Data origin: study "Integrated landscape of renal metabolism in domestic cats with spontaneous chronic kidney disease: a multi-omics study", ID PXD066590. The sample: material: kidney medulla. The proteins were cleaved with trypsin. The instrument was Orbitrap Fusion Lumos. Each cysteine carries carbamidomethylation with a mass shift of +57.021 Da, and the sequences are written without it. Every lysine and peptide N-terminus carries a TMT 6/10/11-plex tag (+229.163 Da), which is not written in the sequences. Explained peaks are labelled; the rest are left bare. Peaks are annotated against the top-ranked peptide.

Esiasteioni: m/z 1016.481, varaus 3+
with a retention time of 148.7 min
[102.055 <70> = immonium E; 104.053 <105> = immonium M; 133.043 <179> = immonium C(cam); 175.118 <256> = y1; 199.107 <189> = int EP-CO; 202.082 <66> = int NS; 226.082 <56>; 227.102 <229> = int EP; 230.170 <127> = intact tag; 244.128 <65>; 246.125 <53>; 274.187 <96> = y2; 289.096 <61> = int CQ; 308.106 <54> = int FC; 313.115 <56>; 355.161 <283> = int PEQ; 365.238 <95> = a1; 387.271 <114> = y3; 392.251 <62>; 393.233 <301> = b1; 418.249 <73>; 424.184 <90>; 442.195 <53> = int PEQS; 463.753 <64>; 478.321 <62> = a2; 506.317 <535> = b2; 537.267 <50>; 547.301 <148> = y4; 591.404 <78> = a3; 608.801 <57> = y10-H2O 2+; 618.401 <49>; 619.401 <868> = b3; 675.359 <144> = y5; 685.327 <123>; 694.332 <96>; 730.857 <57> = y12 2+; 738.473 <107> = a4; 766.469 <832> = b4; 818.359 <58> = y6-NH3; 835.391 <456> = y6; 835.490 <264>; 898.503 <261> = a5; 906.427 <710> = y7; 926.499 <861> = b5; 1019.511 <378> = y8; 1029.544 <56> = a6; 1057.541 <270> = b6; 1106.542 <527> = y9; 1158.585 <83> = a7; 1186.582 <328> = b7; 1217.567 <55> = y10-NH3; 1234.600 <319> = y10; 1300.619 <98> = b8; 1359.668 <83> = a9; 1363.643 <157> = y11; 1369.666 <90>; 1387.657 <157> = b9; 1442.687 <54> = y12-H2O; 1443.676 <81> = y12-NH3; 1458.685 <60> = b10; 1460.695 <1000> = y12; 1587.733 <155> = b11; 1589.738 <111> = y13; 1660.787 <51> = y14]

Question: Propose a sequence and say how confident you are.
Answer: YLLFCMENSAEPEQSLACQCLVR
Confidence: high

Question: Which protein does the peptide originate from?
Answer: Beta-lactoglobulin (LGB, P02754, Bos taurus), residues 118 to 140.

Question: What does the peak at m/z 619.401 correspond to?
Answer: m/z 619.401 is identified as b3, representing the first 3 residues (YLL), charge 1+.

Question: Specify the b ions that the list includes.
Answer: b1, b2, b3, b4, b5, b6, b7, b8, b9, b10 and b11.

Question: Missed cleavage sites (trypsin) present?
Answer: No, none.